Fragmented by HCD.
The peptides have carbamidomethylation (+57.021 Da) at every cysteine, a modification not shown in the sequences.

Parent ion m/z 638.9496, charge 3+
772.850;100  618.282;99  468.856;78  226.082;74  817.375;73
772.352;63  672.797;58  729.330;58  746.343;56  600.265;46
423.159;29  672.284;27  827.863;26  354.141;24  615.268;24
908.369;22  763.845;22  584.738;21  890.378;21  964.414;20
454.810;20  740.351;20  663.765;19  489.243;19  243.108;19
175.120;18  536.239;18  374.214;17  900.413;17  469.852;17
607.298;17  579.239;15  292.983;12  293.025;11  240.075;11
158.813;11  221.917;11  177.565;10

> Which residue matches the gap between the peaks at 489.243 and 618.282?
The residue mass of glutamate (E) is 129.043, which matches the gap of 129.039.

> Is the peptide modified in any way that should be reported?
Yes - oxidation on M9.

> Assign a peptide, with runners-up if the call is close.
ENQSINHQM(+15.99)AQEDAQR
Confidence: very strong
Alternatives: none found

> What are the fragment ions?
mz,ion
175.120,y1
374.214,y3
489.243,y4
618.282,y5
746.343,y6
817.375,y7
964.414,y8
615.268,y10(2+)
672.284,y11(2+)
772.352,y13(2+)
600.265,y5-18
900.413,y8-64
663.765,y11-17(2+)
740.351,y13-64(2+)
763.845,y13-17(2+)
827.863,y14-17(2+)
226.082,b2-18
354.141,b3-18
243.108,int. NQ
772.850,y13(2+)+i

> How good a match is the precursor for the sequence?
Calculated m/z 638.9501 implies an error of -0.9 ppm.

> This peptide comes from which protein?
Annexin A7 (ANXA7, P20073), residues 333 to 348.

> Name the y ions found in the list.
y1, y3, y4, y5, y6, y7, y8, y10, y11 and y13.